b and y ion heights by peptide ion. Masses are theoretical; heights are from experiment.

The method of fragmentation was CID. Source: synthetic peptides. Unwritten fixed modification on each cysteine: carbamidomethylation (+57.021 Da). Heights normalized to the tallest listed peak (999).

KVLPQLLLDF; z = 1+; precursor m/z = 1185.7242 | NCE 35
(341.255,5) <b3>
(394.197,3) <y3>
(438.307,7) <b4>
(507.281,3) <y4>
(566.366,59) <b5>
(620.365,19) <y5>
(679.450,156) <b6>
(748.424,12) <y6>
(792.534,370) <b7>
(845.477,521) <y7>
(905.618,580) <b8>
(958.561,176) <y8>
(1020.645,999) <b9>
(1057.629,9) <y9>

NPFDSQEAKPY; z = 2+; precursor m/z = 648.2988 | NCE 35
(182.081,1) <y1>
(212.103,23) <b2>
(279.134,999) <y2>
(304.158,1) <y5^2+>
(359.171,52) <b3>
(368.187,2) <y6^2+>
(407.229,212) <y3>
(411.703,6) <y7^2+>
(469.217,1) <y8^2+>
(474.198,72) <b4>
(478.266,157) <y4>
(509.235,8) <b9^2+>
(542.751,148) <y9^2+>
(557.762,77) <b10^2+>
(561.230,28) <b5>
(591.277,374) <y10^2+>
(607.309,103) <y5>
(689.289,52) <b6>
(735.367,34) <y6>
(818.332,159) <b7>
(822.399,130) <y7>
(889.369,346) <b8>
(937.426,188) <y8>
(1017.464,887) <b9>
(1084.495,78) <y9>
(1114.516,2) <b10>
(1181.547,3) <y10>

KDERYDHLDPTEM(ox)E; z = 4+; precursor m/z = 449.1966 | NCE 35
(148.060,116) <y1>
(177.096,2) <b4^3+>
(187.090,5) <b3^2+>
(231.450,8) <b5^3+>
(244.129,29) <b2>
(265.140,1) <b4^2+>
(295.096,54) <y2>
(315.479,4) <b7^3+>
(353.174,21) <b8^3+>
(373.172,18) <b3>
(391.516,173) <b9^3+>
(457.549,23) <b11^3+>
(472.715,21) <b7^2+>
(500.564,323) <b12^3+>
(517.552,43) <y12^3+>
(525.186,8) <y4>
(529.257,25) <b8^2+>
(529.273,25) <b4>
(549.575,999) <b13^3+>
(551.721,46) <y9^2+>
(555.895,17) <y13^3+>
(586.770,102) <b9^2+>
(622.239,26) <y5>
(633.253,6) <y10^2+>
(635.297,12) <b10^2+>
(685.820,22) <b11^2+>
(692.336,2) <b5>
(711.304,2) <y11^2+>
(737.266,1) <y6>
(750.342,99) <b12^2+>
(807.363,2) <b6>
(850.350,1) <y7>
(944.422,1) <b7>
(1172.533,1) <b9>

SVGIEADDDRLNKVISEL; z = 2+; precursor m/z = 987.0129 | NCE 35
(348.177,27) <y3>
(357.213,43) <b4>
(461.261,52) <y4>
(486.256,74) <b5>
(536.330,11) <y9^2+>
(557.293,80) <b6>
(560.329,49) <y5>
(586.283,8) <b11^2+>
(643.305,16) <b12^2+>
(651.357,22) <y11^2+>
(672.320,87) <b7>
(688.424,91) <y6>
(707.352,159) <b13^2+>
(744.389,110) <y13^2+>
(756.886,999) <b14^2+>
(787.347,124) <b8>
(802.467,83) <y7>
(808.910,91) <y14^2+>
(813.428,897) <b15^2+>
(856.944,167) <b16^2+>
(865.452,73) <y15^2+>
(893.963,424) <y16^2+>
(902.374,135) <b9>
(915.551,46) <y8>
(921.466,602) <b17^2+>
(943.497,63) <y17^2+>
(1058.475,156) <b10>
(1071.652,353) <y9>
(1171.559,245) <b11>
(1186.679,397) <y10>
(1285.602,502) <b12>
(1301.706,241) <y11>
(1413.697,415) <b13>
(1416.733,130) <y12>
(1487.770,145) <y13>
(1512.765,249) <b14>
(1616.813,131) <y14>
(1625.849,38) <b15>
(1712.881,4) <b16>
(1729.897,3) <y15>
(1786.918,15) <y16>

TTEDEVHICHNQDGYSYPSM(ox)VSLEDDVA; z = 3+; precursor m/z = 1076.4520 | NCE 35
(304.150,1) <y3>
(332.145,8) <b3>
(419.177,9) <y4>
(447.172,11) <b4>
(463.217,3) <b8^2+>
(543.232,8) <b9^2+>
(548.220,24) <y5>
(576.215,8) <b5>
(611.761,5) <b10^2+>
(661.304,29) <y6>
(668.783,15) <b11^2+>
(675.283,6) <b6>
(732.812,30) <b12^2+>
(748.336,68) <y7>
(790.326,191) <b13^2+>
(812.342,26) <b7>
(818.836,85) <b14^2+>
(847.404,39) <y8>
(943.884,269) <b16^2+>
(994.440,46) <y9>
(1081.472,2) <y10>
(1085.457,11) <b9>
(1178.525,999) <y11>
(1208.507,29) <y21^2+>
(1222.516,22) <b10>
(1336.559,9) <b11>
(1341.588,349) <y12>
(1391.092,11) <y24^2+>
(1428.620,112) <y13>
(1448.605,8) <y25^2+>
(1464.617,13) <b12>
(1563.651,1) <y27^2+>
(1579.644,16) <b13>
(1591.683,15) <y14>
(1648.705,22) <y15>
(1763.732,1) <y16>
(1799.729,3) <b15>

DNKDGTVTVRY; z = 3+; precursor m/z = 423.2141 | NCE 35
(182.081,35) <y1>
(219.129,16) <y3^2+>
(230.077,38) <b2>
(237.103,27) <b4^2+>
(269.653,398) <y4^2+>
(316.138,71) <b6^2+>
(319.187,235) <y5^2+>
(338.182,101) <y2>
(358.172,24) <b3>
(365.672,290) <b7^2+>
(369.711,4) <y6^2+>
(416.196,11) <b8^2+>
(437.251,332) <y3>
(455.735,9) <y8^2+>
(465.730,5) <b9^2+>
(473.199,14) <b4>
(519.783,113) <y9^2+>
(530.221,10) <b5>
(538.298,999) <y4>
(543.781,82) <b10^2+>
(576.804,8) <y10^2+>
(631.268,171) <b6>
(637.367,72) <y5>
(730.337,101) <b7>
(738.414,1) <y6>
(795.436,2) <y7>
(831.384,3) <b8>
(910.463,1) <y8>

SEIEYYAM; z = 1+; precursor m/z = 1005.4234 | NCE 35
(330.166,35) <b3>
(384.159,7) <y3>
(459.209,41) <b4>
(547.222,61) <y4>
(622.272,222) <b5>
(676.265,43) <y5>
(785.335,663) <b6>
(789.349,45) <y6>
(856.372,999) <b7>
(918.391,1) <y7>